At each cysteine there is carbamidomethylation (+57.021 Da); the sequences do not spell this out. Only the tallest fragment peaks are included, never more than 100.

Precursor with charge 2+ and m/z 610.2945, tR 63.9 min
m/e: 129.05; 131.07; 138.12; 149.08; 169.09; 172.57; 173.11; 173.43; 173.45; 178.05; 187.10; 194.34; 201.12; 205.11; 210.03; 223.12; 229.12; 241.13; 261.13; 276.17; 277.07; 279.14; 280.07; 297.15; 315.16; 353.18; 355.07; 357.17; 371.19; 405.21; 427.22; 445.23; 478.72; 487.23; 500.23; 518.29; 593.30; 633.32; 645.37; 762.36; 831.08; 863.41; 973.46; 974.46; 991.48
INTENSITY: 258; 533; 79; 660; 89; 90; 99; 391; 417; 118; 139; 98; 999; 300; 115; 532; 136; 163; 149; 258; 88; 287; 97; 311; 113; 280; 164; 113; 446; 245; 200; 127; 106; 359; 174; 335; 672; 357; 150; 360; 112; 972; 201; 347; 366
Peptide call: DIQTEDIETR (prob. 0.99)
Mods: none
Elemental formula: C49H82N14O22
Theoretical neutral mass: 1218.5728 Da
Precursor error: +1.3 ppm
Matched intensity: 40%
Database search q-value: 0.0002
Source protein: Cytoplasmic dynein 2 intermediate chain 1 (Dync2i1, Q8C761)
Location: 486-495
Measured neutral mass: 1218.574 Da
Order taken from the database: D1-I2, T9-R10
Peak identities: a2 201.12 | b2 229.12 | y2 276.17 | b3 357.17 | y3 405.21 | y8-H2O^2 487.23 | y4 518.29 | y5 633.32 | y6 762.36 | y7 863.41 | y8-H2O 973.46 | y8-NH3 974.46 | y8 991.48

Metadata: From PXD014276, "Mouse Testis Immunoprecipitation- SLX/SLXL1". The sample material stems from Mus musculus. The sample: material: testis lysate; treatment: SLX/SLXL1 antibody immunoprecipitation. Proteolytic enzyme: trypsin. Fragmentation used: HCD.